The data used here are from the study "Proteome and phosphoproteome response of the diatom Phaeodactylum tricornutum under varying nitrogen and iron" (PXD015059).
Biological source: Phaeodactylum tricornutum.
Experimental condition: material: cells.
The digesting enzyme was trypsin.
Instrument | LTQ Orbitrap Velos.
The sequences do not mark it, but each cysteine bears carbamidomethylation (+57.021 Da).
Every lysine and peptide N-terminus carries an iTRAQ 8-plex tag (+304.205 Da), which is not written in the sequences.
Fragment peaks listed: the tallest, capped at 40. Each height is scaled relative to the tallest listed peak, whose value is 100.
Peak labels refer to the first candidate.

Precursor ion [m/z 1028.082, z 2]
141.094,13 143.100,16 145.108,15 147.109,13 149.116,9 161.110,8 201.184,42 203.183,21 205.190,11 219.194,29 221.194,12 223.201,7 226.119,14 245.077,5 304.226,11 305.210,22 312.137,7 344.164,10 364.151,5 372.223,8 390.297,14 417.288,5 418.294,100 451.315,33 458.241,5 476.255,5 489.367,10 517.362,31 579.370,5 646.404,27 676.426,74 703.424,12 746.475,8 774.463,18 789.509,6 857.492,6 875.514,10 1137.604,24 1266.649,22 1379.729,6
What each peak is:
  226.119 int PQ
  245.077 int DE
  305.210 cleaved tag
  364.151 int TFD
  390.297 a1
  418.294 b1
  451.315 y1
  489.367 a2
  517.362 b2
  579.370 y2
  646.404 b3
  676.426 y3
  703.424 b4
  774.463 b5
  789.509 y4
  857.492 b6-H2O
  875.514 b6
  1137.604 b8
  1266.649 b9
  1379.729 b10
Candidate: LVEGATFDELPQK (prob. 0.99)
PTMs: only the fixed ones; Molecular formula: C79[13C]14H151N21[15N]2O28; Organism: Phaeodactylum tricornutum; Observed mass: 2054.149 Da; Order not fixed by the main ion series: F7-D8